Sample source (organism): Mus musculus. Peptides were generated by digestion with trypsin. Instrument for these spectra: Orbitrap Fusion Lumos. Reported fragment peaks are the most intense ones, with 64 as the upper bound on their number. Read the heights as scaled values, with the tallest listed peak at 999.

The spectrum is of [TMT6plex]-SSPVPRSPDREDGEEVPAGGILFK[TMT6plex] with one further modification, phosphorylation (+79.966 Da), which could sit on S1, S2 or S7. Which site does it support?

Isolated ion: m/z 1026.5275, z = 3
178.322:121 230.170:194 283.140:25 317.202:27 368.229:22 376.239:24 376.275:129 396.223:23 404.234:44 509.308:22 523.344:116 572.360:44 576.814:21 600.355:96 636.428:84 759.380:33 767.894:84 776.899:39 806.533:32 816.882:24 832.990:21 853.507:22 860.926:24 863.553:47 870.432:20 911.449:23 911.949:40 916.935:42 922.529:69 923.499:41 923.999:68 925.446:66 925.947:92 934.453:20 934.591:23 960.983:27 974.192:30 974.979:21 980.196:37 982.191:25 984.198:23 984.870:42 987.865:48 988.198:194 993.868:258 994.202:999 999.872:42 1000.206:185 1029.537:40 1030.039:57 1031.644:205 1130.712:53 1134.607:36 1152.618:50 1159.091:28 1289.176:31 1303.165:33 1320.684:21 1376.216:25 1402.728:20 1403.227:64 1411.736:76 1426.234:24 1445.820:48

S7 bears the modification, and the peptide is [TMT6plex]-SSPVPRS[Phospho]PDREDGEEVPAGGILFK[TMT6plex]. S7 accounts for b2+ at 404.234, b4+ at 600.355 and b6+ at 853.507, which S2 cannot do. A fit to b1+ at 317.202, b2+ at 404.234 and b4+ at 600.355 is obtained with S7 and not with S1.

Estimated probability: 0.99
Fragment ions: cleaved tag = 230.170, PAGG internal = 283.140, b1+ = 317.202, a2+ = 376.239, y1+ = 376.275, PAGGI internal = 396.223, b2+ = 404.234, PAGGIL internal = 509.308, y2+ = 523.344, a4+ = 572.360, b4+ = 600.355, y3+ = 636.428, b12-H3PO4++ = 767.894, y5+ = 806.533, b12++ = 816.882, b6+ = 853.507, b14-H3PO4++ = 860.926, y6+ = 863.553, b7-H3PO4+ = 922.529, y15++ = 923.499, y15++ M+1 = 923.999, b15-H3PO4++ = 925.446, b15-H3PO4++ M+1 = 925.947, y7+ = 934.591, b16-H3PO4++ = 974.979, p-H3PO4+++ = 993.868, y17++ = 1029.537, y17++ M+1 = 1030.039, y8+ = 1031.644, y9+ = 1130.712, b9-H3PO4+ = 1134.607, y12+ = 1445.820